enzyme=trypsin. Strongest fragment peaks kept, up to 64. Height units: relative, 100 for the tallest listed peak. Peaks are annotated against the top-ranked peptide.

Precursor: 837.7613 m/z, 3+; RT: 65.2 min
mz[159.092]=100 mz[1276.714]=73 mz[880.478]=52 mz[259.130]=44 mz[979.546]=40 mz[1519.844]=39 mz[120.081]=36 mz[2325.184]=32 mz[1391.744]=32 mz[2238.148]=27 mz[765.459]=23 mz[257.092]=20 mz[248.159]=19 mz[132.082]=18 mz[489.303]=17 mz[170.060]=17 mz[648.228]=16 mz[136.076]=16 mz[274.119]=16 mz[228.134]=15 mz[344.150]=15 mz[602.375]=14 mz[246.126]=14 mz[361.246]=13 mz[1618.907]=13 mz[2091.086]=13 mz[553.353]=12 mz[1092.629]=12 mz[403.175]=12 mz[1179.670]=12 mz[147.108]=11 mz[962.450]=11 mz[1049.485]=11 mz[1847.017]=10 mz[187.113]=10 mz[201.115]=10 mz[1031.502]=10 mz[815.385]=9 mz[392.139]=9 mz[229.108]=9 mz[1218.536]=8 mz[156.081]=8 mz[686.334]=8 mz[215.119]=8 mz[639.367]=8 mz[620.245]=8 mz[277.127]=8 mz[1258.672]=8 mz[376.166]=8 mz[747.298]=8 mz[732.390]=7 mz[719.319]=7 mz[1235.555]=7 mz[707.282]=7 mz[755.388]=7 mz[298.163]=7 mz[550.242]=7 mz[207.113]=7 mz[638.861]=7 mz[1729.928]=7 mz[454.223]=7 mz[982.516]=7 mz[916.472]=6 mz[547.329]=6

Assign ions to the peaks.
immonium W 159.092 | y(11) 1276.714 | y(7) 880.478 | y(8) 979.546 | y(13) 1519.844 | immonium F 120.081 | y(20) 2325.184 | y(12) 1391.744 | y(19) 2238.148 | y(6) 765.459 | y(2) 248.159 | y(4) 489.303 | immonium Y 136.076 | b(2) 274.119 | a(2) 246.126 | y(3) 361.246 | y(14) 1618.907 | y(18) 2091.086 | y(9) 1092.629 | b(3)-H2O 403.175 | y(10) 1179.670 | y(16) 1847.017 | b(10)-NH3 1218.536 | y(11)++ 13C 639.367 | b(10) 1235.555 | y(11)++ 638.861 | y(15)-H2O 1729.928

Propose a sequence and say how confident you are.
WSFEDVEVKDPSLVDYIQITK [very high]

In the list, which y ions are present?
y2, y3, y4, y6, y7, y8, y9, y10, y11, y12, y13, y14, y16, y18, y19 and y20.